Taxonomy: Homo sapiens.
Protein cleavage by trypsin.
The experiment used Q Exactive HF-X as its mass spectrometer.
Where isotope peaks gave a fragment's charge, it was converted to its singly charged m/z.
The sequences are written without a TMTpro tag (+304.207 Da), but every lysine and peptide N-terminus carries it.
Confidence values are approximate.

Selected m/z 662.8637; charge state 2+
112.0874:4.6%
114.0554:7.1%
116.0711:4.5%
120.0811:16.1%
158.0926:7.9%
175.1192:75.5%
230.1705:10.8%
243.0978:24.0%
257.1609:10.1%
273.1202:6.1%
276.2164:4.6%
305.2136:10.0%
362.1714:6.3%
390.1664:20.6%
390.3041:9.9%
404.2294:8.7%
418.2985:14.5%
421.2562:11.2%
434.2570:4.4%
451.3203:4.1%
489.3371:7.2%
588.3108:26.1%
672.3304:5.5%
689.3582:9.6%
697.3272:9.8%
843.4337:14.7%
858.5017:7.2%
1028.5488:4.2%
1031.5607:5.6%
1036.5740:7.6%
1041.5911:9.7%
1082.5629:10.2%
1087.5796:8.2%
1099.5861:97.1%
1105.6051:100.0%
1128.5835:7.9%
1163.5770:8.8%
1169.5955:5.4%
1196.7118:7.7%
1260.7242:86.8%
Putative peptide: LAM[Oxidation]TGAGIDR (0.99)
Modified residues: oxidation on M3; Molecular formula: C49[13C]7H98N14[15N]2O18S; Monoisotopic mass: 1323.7141 Da; Precursor error: -1.0 ppm; Matched intensity: 28%; Bonds covered: 5 of 9; Species: Homo sapiens
Fragment annotation:
m/z 112.0874: imm. R-NH3
m/z 158.0926: y1-NH3
m/z 175.1192: y1
m/z 273.1202: y2-NH3
m/z 305.2136: intact tag
m/z 390.3041: a1
m/z 418.2985: b1
m/z 489.3371: b2
m/z 588.3108: y6
m/z 672.3304: y7-NH3
m/z 689.3582: y7
m/z 843.4337: y9-CH4SO
m/z 858.5017: b7-CH4SO